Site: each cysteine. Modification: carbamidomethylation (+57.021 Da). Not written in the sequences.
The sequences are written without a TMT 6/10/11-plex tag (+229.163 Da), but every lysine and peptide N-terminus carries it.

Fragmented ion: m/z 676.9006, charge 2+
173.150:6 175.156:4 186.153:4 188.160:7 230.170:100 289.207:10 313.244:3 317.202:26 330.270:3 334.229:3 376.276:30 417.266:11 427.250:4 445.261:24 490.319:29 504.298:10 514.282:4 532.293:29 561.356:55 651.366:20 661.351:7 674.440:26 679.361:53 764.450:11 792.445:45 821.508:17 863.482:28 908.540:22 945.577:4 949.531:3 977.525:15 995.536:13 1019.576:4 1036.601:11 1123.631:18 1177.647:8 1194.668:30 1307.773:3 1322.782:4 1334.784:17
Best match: SQSFIANK
How sure: 99%
Also possible: none close
Modified residues: only the fixed ones | Formula: C55[13C]8H103N13[15N]2O17 | Mass error: +0.1 ppm | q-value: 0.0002 | Order not shown by the fragments: none
Assignments: y1 (376.276); y2 (490.319); y3 (561.356); y4 (674.440); y5 (821.508); y6 (908.540); y7 (1036.601); b1 (317.202); b2 (445.261); b3 (532.293); b4 (679.361); b5 (792.445); b6 (863.482); b7 (977.525); y7-NH3 (1019.576); b2-H2O (427.250); b3-H2O (514.282); b4-H2O (661.351); a1 (289.207); a2 (417.266); a3 (504.298); a4 (651.366); a5 (764.450); a7 (949.531); intact tag (230.170)

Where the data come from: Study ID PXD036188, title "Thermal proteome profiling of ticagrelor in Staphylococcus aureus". Species sampled: Staphylococcus aureus. Conditions of this sample: tmt mix: ticagrelor doses and temperatures (2D thermal proteome profiling). Protease used: trypsin. The instrument in this experiment was Q Exactive.